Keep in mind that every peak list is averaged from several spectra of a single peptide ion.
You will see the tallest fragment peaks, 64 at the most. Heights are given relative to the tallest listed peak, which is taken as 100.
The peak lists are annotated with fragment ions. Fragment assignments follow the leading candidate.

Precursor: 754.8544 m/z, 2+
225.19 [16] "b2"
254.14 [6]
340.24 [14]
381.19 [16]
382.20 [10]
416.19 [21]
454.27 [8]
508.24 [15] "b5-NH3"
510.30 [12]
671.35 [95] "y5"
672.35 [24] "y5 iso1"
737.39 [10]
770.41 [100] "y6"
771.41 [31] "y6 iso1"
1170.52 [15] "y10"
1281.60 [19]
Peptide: E(pyro)LNADDVVFSFDR (confidence 0.90)
Modified residues: cyclisation to pyroglutamate on E1; Calculated monoisotopic mass: 1507.6943 Da; Intensity explained: 72%; Backbone bonds with an ion: 4 of 12; Organism: Escherichia coli

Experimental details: Sample source (organism): Escherichia coli. Precursors were fragmented using HCD. Low-resolution MS/MS; allow 0.5 m/z on fragment masses.